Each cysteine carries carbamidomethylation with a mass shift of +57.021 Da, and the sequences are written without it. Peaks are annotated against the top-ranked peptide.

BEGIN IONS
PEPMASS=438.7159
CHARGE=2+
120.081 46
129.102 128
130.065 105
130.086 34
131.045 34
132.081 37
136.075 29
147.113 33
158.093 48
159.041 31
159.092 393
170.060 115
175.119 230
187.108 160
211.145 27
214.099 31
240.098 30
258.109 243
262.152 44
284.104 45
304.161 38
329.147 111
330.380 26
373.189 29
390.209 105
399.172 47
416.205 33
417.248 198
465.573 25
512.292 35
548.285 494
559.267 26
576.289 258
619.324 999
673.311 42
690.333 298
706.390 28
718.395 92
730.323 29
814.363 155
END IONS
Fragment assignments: 175.119 [y1 +R] | 304.161 [y2 +E] | 417.248 [y3 +L] | 548.285 [y4 +M] | 619.324 [y5 +A] | 718.395 [y6 +V] | 159.041 [b1 +(carb)-D] | 258.109 [b2 +V] | 329.147 [b3 +A] | 158.093 [y1-NH3] | 240.098 [b2-H2O] | 131.045 [a1]
Shortlist:
- (carb)-DVAMLER (prob. 85%)
PTMs: carbamylation on the N-terminus | Elemental formula: C35H61N11O13S | Calculated monoisotopic mass: 875.4171 Da | Precursor error: +0.2 ppm | Matched intensity: 52% | Cleavages seen: 6 of 6 | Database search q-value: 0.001 | Measured neutral mass: 875.417 Da

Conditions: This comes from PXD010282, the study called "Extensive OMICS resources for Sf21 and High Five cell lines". Organisms in this study: Spodoptera frugiperda and Trichoplusia ni. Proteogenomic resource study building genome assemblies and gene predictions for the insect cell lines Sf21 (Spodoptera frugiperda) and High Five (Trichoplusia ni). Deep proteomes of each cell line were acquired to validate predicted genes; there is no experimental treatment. Recorded for this sample: strain: High Five; material: cells; extract: tryptic peptides, high pH reversed-phase prefractionated; method: MaxQuant Andromeda peak list, HCD FTMS. Peptides were produced with trypsin as the protease. Charge deconvolution was applied to those fragments whose charge was readable.